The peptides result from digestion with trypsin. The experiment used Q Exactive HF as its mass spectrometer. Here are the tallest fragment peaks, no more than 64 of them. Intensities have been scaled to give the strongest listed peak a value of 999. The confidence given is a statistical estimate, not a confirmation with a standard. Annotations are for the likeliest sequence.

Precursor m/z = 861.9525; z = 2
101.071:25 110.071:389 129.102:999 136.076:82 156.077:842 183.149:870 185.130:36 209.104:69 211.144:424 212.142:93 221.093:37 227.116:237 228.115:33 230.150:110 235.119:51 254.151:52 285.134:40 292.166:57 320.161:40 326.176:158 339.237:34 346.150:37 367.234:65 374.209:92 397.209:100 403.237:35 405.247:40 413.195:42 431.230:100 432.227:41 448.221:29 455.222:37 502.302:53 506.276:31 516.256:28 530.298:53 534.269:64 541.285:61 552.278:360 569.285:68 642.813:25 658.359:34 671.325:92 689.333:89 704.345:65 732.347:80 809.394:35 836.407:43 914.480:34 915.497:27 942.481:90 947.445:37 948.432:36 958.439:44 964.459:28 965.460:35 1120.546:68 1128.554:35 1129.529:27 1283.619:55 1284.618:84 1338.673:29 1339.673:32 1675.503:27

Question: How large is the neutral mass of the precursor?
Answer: 1721.890 Da, obtained as 2 × (m/z − 1.00728).

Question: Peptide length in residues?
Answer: Residue count: 15.

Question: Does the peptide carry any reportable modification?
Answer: Modifications to report: none.

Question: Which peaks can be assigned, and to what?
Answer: {"156.077": "y1+ +H", "227.116": "y2+ +A", "455.222": "y4+ +EV", "552.278": "y5+ +P", "689.333": "y6+ +H", "836.407": "y7+ +F", "964.459": "y8+ +Q", "1120.546": "y10+ +GV", "1283.619": "y11+ +Y", "230.150": "b2+ +TK", "209.104": "y2-H2O+", "534.269": "y5-H2O+", "671.325": "y6-H2O+", "947.445": "y8-NH3+", "212.142": "b2-H2O+", "320.161": "int YGV", "339.237": "int KPI", "374.209": "int PIY", "397.209": "int PEVA", "413.195": "int QFH", "431.230": "int PIYG", "432.227": "int GVQF", "448.221": "int YGVQ", "502.302": "int KPIY", "530.298": "int PIYGV", "658.359": "int PIYGVQ", "101.071": "immonium Q", "110.071": "immonium H", "136.076": "immonium Y", "1284.618": "y11+ isotope"}

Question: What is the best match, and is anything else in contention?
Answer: TKPIYGVQFHPEVAH
Confidence: 95%

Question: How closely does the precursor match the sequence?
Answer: With a calculated m/z of 861.9517, the error comes to +0.9 ppm.

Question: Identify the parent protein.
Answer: GMP synthase [glutamine-hydrolyzing] subunit A (guaAA, Q58970), residues 154 to 168.

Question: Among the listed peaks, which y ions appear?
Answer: y1, y2, y4, y5, y6, y7, y8, y10 and y11.